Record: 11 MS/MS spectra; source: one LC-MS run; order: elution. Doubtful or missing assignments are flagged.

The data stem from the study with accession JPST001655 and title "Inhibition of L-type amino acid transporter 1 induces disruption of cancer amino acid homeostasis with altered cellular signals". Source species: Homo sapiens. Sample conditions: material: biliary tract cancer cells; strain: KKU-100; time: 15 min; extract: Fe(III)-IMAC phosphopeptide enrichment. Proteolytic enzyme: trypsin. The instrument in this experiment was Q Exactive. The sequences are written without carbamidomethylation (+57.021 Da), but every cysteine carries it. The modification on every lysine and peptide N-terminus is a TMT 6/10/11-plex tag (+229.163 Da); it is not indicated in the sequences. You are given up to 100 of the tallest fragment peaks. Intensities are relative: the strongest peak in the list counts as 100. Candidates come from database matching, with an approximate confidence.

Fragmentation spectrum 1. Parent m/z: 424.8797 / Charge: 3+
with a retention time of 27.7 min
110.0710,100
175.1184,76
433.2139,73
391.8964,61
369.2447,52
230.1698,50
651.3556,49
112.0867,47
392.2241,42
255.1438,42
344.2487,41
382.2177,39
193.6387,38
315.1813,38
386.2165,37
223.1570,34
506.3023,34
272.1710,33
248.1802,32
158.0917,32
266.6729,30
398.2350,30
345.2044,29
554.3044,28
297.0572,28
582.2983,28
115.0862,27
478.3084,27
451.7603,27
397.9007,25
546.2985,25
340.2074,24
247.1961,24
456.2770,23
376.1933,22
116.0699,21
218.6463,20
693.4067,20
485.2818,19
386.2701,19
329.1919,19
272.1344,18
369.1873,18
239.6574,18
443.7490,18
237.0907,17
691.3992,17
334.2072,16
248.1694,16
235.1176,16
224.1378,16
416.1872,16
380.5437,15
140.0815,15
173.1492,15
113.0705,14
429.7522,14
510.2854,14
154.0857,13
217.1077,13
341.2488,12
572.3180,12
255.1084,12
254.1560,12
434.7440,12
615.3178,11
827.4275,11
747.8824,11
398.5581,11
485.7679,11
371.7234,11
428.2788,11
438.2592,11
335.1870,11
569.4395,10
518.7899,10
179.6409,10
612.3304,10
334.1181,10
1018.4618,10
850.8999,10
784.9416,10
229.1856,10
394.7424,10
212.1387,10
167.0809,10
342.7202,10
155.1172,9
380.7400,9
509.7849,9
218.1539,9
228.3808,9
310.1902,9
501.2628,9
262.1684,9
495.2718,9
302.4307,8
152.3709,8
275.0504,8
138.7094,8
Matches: {"RSSS[Phospho]LGSNR": "75%", "RSS[Phospho]SLGSNR": "20%"}
Annotation (top candidate):
mz,ion
175.1184,y1
376.1933,y3
433.2139,y4
217.1077,y4(2+)
546.2985,y5
386.2701,b1
193.6387,b1(2+)
158.0917,y1-17
272.1344,y2-17
416.1872,y4-17
615.3178,y6-98
456.2770,b2-17
315.1813,b4-98(2+)
371.7234,b5-98(2+)
443.7490,b7-98(2+)
392.2241,prec-98(3+)
112.0867,imm R-17
230.1698,intact tag

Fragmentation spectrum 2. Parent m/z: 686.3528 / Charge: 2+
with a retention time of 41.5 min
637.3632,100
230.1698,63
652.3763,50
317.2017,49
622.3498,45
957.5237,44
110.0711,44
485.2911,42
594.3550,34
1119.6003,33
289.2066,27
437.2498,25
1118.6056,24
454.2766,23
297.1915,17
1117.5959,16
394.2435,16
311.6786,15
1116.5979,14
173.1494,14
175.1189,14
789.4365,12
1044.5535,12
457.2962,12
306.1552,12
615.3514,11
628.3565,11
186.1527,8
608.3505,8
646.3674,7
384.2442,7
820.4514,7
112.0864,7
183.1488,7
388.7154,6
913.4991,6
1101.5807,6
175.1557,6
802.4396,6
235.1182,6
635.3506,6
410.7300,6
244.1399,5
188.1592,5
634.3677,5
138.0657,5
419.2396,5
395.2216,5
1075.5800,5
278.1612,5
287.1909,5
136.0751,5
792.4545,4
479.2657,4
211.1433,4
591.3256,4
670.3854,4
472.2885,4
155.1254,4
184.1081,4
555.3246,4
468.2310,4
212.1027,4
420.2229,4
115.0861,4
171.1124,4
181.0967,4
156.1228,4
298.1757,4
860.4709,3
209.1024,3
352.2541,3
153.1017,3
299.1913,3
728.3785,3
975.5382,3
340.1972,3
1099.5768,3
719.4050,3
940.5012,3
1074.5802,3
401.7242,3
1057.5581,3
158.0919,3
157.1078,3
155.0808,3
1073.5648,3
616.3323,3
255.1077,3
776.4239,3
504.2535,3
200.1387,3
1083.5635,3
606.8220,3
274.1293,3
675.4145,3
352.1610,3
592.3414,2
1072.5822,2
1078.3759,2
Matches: {"SPAHPTPLS[Phospho]R": "98%"}
Annotation:
mz,ion
175.1189,y1
317.2017,b1
485.2911,b3
622.3498,b4
719.4050,b5
820.4514,b6
410.7300,b6(2+)
157.1078,y1-18
158.0919,y1-17
244.1399,y2-98
454.2766,y4-98
555.3246,y5-98
652.3763,y6-98
789.4365,y7-98
395.2216,y7-98(2+)
860.4709,y8-98
957.5237,y9-98
479.2657,y9-98(2+)
802.4396,b6-18
401.7242,b6-18(2+)
289.2066,a1
457.2962,a3
594.3550,a4
792.4545,a6
637.3632,prec-98(2+)
183.1488,internal PL-28
209.1024,internal AH
211.1433,internal PL
235.1182,internal HP
306.1552,internal PAH
504.2535,internal PAHPT
110.0711,imm H
112.0864,imm R-17
230.1698,intact tag

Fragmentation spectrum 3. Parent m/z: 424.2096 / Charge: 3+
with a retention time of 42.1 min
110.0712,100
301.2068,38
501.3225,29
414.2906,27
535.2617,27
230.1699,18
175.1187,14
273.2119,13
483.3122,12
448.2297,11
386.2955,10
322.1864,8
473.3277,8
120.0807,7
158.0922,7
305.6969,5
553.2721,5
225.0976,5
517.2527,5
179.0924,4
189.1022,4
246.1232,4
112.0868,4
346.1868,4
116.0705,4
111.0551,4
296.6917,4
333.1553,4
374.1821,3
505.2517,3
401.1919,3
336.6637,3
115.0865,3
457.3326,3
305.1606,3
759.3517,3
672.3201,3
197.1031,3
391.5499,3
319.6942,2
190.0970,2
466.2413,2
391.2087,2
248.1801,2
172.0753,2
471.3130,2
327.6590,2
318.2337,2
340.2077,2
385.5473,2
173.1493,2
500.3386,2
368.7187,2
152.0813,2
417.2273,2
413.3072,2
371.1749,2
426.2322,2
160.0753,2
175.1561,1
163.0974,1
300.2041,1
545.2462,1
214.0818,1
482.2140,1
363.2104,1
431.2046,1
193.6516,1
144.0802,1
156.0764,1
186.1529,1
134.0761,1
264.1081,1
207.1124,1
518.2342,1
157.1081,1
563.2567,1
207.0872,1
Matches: {"AISHSGS[Phospho]FR": "85%", "AISHS[Phospho]GSFR": "15%"}
Annotation (top candidate):
mz,ion
175.1187,y1
322.1864,y2
301.2068,b1
414.2906,b2
501.3225,b3
319.6942,b4(2+)
363.2104,b5(2+)
157.1081,y1-18
158.0922,y1-17
305.1606,y2-17
391.2087,y3-98
448.2297,y4-98
535.2617,y5-98
672.3201,y6-98
336.6637,y6-98(2+)
759.3517,y7-98
483.3122,b3-18
426.2322,b7-98(2+)
273.2119,a1
386.2955,a2
473.3277,a3
391.5499,prec-98(3+)
197.1031,internal SH-28
207.0872,internal SH-18
225.0976,internal SH
110.0712,imm H
112.0868,imm R-17
120.0807,imm F
230.1699,intact tag

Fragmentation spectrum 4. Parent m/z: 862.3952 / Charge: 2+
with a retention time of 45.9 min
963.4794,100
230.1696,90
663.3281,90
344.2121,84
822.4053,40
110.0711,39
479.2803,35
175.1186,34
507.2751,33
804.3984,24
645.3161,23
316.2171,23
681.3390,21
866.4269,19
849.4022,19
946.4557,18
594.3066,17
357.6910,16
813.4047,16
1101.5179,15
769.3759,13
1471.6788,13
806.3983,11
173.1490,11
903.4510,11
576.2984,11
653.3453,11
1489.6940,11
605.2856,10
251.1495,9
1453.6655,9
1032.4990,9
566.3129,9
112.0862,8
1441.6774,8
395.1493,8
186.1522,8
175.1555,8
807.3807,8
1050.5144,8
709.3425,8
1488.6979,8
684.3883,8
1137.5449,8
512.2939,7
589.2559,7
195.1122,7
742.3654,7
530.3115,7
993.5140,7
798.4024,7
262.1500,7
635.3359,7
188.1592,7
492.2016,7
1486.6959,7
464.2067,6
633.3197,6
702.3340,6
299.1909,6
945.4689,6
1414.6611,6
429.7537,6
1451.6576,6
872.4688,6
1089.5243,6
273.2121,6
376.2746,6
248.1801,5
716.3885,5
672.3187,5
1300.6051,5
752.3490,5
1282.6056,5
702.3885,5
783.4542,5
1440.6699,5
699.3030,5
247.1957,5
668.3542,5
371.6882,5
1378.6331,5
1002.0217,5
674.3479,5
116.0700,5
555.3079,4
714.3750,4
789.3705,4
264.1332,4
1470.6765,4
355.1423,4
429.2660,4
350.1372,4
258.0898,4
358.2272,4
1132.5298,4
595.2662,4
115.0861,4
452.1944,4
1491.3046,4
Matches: {"NYSS[Phospho]PPPCHLSR": "98%"}
Annotation:
mz,ion
175.1186,y1
262.1500,y2
512.2939,y4
672.3187,y5
769.3759,y6
866.4269,y7
963.4794,y8
344.2121,b1
507.2751,b2
594.3066,b3
752.3490,y6-17
849.4022,y7-17
945.4689,y8-18
946.4557,y8-17
1032.4990,y9-98
1282.6056,y11-98
576.2984,b3-18
663.3281,b4-98
316.2171,a1
479.2803,a2
566.3129,a3
813.4047,prec-98(2+)
195.1122,internal PP
251.1495,internal HL
258.0898,internal PC
355.1423,internal PPC
395.1493,internal PCH
452.1944,internal PPPC
492.2016,internal PPCH
589.2559,internal PPPCH
595.2662,internal PCHLS
605.2856,internal PPCHL
702.3340,internal PPPCHL
110.0711,imm H
112.0862,imm R-17
230.1696,intact tag

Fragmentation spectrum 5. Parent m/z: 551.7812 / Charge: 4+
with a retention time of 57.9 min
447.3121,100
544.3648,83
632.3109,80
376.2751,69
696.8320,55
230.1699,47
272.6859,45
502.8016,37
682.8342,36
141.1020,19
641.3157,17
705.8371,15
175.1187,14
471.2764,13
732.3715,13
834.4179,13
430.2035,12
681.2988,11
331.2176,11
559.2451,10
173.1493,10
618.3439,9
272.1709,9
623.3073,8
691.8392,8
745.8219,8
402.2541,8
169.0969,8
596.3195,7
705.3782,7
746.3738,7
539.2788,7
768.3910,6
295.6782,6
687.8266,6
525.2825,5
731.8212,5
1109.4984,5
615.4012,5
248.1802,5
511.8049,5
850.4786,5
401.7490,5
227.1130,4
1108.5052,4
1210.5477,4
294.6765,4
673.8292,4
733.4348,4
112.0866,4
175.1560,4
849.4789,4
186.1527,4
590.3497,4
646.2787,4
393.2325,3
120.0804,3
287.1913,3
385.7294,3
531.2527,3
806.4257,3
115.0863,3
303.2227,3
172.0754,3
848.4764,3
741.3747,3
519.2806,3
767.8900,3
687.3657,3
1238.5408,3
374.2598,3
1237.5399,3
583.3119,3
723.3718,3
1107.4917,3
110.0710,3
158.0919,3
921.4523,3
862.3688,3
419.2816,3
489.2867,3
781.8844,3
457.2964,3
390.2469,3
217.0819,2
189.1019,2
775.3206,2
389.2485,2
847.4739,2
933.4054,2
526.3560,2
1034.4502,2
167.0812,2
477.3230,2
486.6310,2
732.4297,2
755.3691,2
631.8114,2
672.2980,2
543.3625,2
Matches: {"TASFS[Phospho]ESRADEVAPAK": "75%", "TAS[Phospho]FSESRADEVAPAK": "15%", "TASFSES[Phospho]RADEVAPAK": "10%"}
Annotation (top candidate):
mz,ion
376.2751,y1
447.3121,y2
544.3648,y3
272.6859,y3(2+)
615.4012,y4
331.2176,b1
402.2541,b2
489.2867,b3
681.2988,b10(2+)
745.8219,b11(2+)
526.3560,y3-18
471.2764,b3-18
618.3439,b4-18
705.3782,b5-98
834.4179,b6-98
921.4523,b7-98
539.2788,b8-98(2+)
632.3109,b10-98(2+)
672.2980,b10-18(2+)
696.8320,b11-98(2+)
781.8844,b13-98(2+)
303.2227,a1
374.2598,a2
141.1020,internal AP-28
169.0969,internal AP
217.0819,internal ES
430.2035,internal SRAD
112.0866,imm R-17
120.0804,imm F
230.1699,intact tag

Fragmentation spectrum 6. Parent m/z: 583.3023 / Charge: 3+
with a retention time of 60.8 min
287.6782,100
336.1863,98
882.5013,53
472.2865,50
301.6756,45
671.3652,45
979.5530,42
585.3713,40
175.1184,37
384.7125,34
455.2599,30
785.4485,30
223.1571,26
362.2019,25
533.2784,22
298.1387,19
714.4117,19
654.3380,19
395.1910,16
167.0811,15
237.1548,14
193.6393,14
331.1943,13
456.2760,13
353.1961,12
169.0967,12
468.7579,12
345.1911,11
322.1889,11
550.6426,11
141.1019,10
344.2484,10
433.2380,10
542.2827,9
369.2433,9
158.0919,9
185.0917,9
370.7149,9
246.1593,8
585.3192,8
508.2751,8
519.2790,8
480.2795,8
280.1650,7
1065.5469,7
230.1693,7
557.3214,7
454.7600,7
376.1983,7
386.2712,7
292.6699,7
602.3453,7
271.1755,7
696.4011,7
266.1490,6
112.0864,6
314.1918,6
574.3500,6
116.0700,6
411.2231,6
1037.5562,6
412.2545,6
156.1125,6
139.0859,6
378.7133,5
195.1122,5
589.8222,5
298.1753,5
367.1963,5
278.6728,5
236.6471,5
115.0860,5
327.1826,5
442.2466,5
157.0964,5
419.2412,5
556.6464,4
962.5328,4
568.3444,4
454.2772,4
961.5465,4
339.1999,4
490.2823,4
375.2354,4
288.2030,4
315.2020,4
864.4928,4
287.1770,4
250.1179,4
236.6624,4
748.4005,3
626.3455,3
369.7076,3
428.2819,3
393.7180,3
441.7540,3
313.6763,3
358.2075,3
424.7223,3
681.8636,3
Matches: {"RSES[Phospho]PPAELPSLR": "99%"}
Annotation:
mz,ion
175.1184,y1
288.2030,y2
375.2354,y3
472.2865,y4
236.6471,y4(2+)
585.3713,y5
714.4117,y6
785.4485,y7
882.5013,y8
441.7540,y8(2+)
979.5530,y9
490.2823,y9(2+)
386.2712,b1
193.6393,b1(2+)
237.1548,b2(2+)
602.3453,b3
301.6756,b3(2+)
158.0919,y1-17
271.1755,y2-17
358.2075,y3-17
454.2772,y4-18
455.2599,y4-17
568.3444,y5-17
696.4011,y6-18
864.4928,y8-18
961.5465,y9-18
962.5328,y9-17
456.2760,b2-17
585.3192,b3-17
292.6699,b3-18(2+)
671.3652,b4-98
336.1863,b4-98(2+)
384.7125,b5-98(2+)
433.2380,b6-98(2+)
468.7579,b7-98(2+)
1065.5469,b8-98
533.2784,b8-98(2+)
589.8222,b9-98(2+)
681.8636,b11-98(2+)
574.3500,a3
550.6426,prec-98(3+)
141.1019,internal PA-28
157.0964,internal PS-28
167.0811,internal PS-18
169.0967,internal PA
185.0917,internal PS
195.1122,internal PP
266.1490,internal PPA
280.1650,internal LPS-18
298.1387,internal PAE
298.1753,internal LPS
395.1910,internal PPAE
411.2231,internal PAEL
508.2751,internal PPAEL
112.0864,imm R-17
230.1693,intact tag

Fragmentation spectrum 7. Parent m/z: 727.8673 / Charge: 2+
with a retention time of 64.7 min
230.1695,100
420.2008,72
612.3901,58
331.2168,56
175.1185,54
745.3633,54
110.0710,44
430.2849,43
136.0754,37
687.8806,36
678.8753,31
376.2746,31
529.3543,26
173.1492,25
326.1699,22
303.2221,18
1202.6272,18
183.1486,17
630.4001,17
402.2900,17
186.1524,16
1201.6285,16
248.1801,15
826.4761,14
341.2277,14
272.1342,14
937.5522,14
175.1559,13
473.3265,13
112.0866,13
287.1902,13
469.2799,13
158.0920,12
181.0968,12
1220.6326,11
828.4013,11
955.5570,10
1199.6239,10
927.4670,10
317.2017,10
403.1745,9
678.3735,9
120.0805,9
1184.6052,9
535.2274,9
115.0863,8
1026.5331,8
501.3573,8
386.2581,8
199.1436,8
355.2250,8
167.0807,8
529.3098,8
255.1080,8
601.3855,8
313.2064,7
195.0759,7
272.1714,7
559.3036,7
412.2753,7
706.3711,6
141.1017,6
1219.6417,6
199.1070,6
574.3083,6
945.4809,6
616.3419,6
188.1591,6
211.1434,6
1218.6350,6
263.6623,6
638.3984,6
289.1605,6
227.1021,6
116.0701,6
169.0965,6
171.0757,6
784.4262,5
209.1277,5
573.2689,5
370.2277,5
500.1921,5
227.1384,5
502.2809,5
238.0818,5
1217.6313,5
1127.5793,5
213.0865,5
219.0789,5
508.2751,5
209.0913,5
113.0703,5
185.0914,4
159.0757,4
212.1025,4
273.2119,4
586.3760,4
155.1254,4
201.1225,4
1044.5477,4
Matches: {"TVVT[Phospho]PLDMNR": "99%"}
Annotation:
mz,ion
175.1185,y1
289.1605,y2
420.2008,y3
535.2274,y4
745.3633,y6
331.2168,b1
430.2849,b2
529.3543,b3
158.0920,y1-17
272.1342,y2-17
403.1745,y3-17
828.4013,y7-98
927.4670,y8-98
1026.5331,y9-98
412.2753,b2-18
612.3901,b4-98
937.5522,b7-98
303.2221,a1
402.2900,a2
501.3573,a3
678.8753,prec-98(2+)
326.1699,internal PLD
112.0866,imm R-17
230.1695,intact tag

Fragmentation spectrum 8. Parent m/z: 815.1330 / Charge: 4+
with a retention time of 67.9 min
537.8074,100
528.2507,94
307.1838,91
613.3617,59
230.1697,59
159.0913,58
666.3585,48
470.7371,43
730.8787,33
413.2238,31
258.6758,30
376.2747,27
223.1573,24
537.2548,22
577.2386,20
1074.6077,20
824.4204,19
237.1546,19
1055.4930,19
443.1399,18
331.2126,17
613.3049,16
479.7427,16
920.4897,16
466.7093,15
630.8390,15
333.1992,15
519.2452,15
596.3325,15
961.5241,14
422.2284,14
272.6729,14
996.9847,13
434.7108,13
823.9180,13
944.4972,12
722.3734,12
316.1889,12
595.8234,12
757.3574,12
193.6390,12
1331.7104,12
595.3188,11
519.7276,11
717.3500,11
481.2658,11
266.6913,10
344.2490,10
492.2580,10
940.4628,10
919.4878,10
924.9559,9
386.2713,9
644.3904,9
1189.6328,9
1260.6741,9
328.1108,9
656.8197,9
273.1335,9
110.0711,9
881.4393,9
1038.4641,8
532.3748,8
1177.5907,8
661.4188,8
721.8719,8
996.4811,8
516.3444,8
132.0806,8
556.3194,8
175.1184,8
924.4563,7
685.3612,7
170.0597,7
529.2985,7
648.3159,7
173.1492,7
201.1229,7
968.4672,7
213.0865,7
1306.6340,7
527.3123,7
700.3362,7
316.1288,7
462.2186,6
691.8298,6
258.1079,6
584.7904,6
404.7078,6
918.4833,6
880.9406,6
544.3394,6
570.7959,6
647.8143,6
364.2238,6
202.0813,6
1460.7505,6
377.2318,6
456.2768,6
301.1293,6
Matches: {"RSAS[Phospho]PDDDLGSSNWEAADLGNEERK": "99%"}
Annotation:
mz,ion
376.2747,y1
532.3748,y2
266.6913,y2(2+)
661.4188,y3
331.2126,y3(2+)
961.5241,y6
481.2658,y6(2+)
1074.6077,y7
537.8074,y7(2+)
1189.6328,y8
595.3188,y8(2+)
1260.6741,y9
630.8390,y9(2+)
1331.7104,y10
666.3585,y10(2+)
1460.7505,y11
730.8787,y11(2+)
823.9180,y12(2+)
880.9406,y13(2+)
924.4563,y14(2+)
996.4811,y16(2+)
386.2713,b1
193.6390,b1(2+)
237.1546,b2(2+)
544.3394,b3
272.6729,b3(2+)
519.7276,b7(2+)
577.2386,b8(2+)
644.3904,y3-17
944.4972,y6-17
529.2985,y7-17(2+)
721.8719,y11-18(2+)
456.2768,b2-17
527.3123,b3-17
613.3617,b4-98
307.1838,b4-98(2+)
413.2238,b6-98(2+)
940.4628,b7-98
470.7371,b7-98(2+)
1055.4930,b8-98
528.2507,b8-98(2+)
584.7904,b9-98(2+)
613.3049,b10-98(2+)
656.8197,b11-98(2+)
700.3362,b12-98(2+)
757.3574,b13-98(2+)
516.3444,a3
202.0813,internal SN
213.0865,internal PD
258.1079,internal AAD
273.1335,internal NW-28
301.1293,internal NW
316.1288,internal WE
328.1108,internal PDD
443.1399,internal PDDD
159.0913,imm W
230.1697,intact tag
595.8234,y8(2+) 13C
722.3734,y11-18(2+) 13C
824.4204,y12(2+) 13C
881.4393,y13(2+) 13C
924.9559,y14(2+) 13C
996.9847,y16(2+) 13C

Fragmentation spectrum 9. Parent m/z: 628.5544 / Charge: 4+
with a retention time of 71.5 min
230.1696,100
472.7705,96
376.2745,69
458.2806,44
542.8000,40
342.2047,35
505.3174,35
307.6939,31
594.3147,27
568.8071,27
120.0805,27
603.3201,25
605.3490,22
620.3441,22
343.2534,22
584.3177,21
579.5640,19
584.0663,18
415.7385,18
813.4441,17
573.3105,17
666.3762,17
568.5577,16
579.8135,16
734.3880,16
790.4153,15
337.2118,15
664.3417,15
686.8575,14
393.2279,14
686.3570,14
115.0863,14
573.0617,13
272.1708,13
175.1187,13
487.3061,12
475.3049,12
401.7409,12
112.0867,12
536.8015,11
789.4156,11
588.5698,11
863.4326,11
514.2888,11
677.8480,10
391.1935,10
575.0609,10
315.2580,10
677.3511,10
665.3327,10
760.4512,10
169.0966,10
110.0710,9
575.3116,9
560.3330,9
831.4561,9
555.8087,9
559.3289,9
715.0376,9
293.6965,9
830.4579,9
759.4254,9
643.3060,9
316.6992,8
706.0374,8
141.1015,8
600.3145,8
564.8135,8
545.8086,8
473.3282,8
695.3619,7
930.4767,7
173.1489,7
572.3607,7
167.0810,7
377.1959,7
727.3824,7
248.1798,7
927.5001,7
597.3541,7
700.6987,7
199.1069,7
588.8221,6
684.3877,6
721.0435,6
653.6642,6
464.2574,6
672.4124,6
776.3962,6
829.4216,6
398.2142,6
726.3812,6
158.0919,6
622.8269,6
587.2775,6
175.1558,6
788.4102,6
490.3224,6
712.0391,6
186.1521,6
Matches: {"LDRS[Phospho]FLEDTT[Phospho]PARDEK": "95%"}
Annotation:
mz,ion
376.2745,y1
505.3174,y2
620.3441,y3
472.7705,y6(2+)
343.2534,b1
458.2806,b2
307.6939,b3(2+)
391.1935,b4(2+)
643.3060,b8(2+)
487.3061,y2-18
603.3201,y3-17
759.4254,y4-17
927.5001,y6-17
464.2574,y6-17(2+)
514.2888,y7-98(2+)
564.8135,y8-98(2+)
597.3541,b3-17
342.2047,b4-98(2+)
415.7385,b5-98(2+)
536.8015,b7-98(2+)
594.3147,b8-98(2+)
315.2580,a1
112.0867,imm R-17
120.0805,imm F
230.1696,intact tag

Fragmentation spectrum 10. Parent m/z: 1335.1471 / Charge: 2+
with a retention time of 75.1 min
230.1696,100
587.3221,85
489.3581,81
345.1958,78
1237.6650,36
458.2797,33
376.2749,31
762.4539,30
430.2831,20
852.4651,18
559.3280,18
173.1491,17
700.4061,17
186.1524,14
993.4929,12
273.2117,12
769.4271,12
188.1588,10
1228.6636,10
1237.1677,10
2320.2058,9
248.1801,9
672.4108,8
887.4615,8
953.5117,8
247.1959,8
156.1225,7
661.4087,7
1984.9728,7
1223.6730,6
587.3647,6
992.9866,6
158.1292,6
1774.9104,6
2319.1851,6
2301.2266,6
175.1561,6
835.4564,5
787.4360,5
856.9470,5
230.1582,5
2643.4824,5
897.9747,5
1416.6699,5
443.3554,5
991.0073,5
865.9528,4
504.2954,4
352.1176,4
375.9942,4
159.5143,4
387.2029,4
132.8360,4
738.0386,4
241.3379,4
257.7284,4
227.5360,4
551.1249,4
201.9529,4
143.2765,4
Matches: {"DIEIS[Phospho]T[Phospho]EEEKDTGDLK": "90%", "DIEIST[Phospho]EEEKDT[Phospho]GDLK": "10%"}
Annotation (top candidate):
mz,ion
376.2749,y1
489.3581,y2
661.4087,y4
762.4539,y5
345.1958,b1
458.2797,b2
587.3221,b3
700.4061,b4
587.3647,y3-17
1984.9728,y13-98
992.9866,y13-98(2+)
769.4271,b5-98
430.2831,a2
559.3280,a3
672.4108,a4
230.1696,intact tag
993.4929,y13-98(2+) 13C

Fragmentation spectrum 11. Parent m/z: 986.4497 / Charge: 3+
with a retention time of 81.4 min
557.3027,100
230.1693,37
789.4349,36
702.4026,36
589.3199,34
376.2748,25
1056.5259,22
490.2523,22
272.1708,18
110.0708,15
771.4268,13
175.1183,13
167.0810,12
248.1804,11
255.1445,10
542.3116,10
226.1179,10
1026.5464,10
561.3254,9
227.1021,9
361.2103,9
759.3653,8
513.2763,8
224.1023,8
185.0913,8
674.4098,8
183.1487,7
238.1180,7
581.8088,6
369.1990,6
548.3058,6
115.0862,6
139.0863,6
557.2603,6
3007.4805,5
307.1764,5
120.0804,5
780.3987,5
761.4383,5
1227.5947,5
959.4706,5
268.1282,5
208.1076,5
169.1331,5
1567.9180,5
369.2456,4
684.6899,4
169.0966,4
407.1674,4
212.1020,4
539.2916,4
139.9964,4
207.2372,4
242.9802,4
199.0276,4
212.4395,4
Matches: {"MEVLSPAS[Phospho]PGGLS[Phospho]DGNPSLSDPSTPR": "98%"}
Annotation:
mz,ion
175.1183,y1
272.1708,y2
557.3027,y5
759.3653,y7
959.4706,y9
1056.5259,y10
1227.5947,y12
361.2103,b1
490.2523,b2
589.3199,b3
702.4026,b4
789.4349,b5
255.1445,y2-17
539.2916,y5-18
771.4268,b5-18
1026.5464,b8-98
561.3254,a3
674.4098,a4
761.4383,a5
167.0810,internal SP-18
169.0966,internal PA
185.0913,internal SP
212.1020,internal NP
230.1693,intact tag